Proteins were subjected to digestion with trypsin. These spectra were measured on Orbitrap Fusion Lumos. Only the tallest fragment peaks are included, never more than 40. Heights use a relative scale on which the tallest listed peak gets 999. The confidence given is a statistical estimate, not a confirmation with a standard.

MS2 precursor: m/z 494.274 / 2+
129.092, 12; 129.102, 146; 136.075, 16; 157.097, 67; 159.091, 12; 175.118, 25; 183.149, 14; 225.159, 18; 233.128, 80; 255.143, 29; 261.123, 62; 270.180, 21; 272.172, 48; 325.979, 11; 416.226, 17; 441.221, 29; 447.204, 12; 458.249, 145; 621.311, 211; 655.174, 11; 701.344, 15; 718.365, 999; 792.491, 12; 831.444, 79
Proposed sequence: GVLPYWPR (firm)
PTMs: none; Calculated mass: 986.5338 Da; Bond coverage: 6 of 7; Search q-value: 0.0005; Observed mass: 986.533 Da
Peak identities:
129.092, 12 "unknown"; 129.102, 146 "a(2)"; 136.075, 16 "Imm-Y"; 157.097, 67 "b(2)"; 159.091, 12 "Imm-W"; 175.118, 25 "y(1)"; 183.149, 14 "unknown"; 225.159, 18 "unknown"; 233.128, 80 "internal-PY-CO"; 255.143, 29 "y(2)-NH3"; 261.123, 62 "internal-PY"; 270.180, 21 "b(3)"; 272.172, 48 "y(2)"; 325.979, 11 "unknown"; 416.226, 17 "y(6)^2+"; 441.221, 29 "y(3)-NH3"; 447.204, 12 "internal-PYW"; 458.249, 145 "y(3)"; 621.311, 211 "y(4)"; 655.174, 11 "unknown"; 701.344, 15 "y(5)-NH3"; 718.365, 999 "y(5)"; 792.491, 12 "unknown"; 831.444, 79 "y(6)"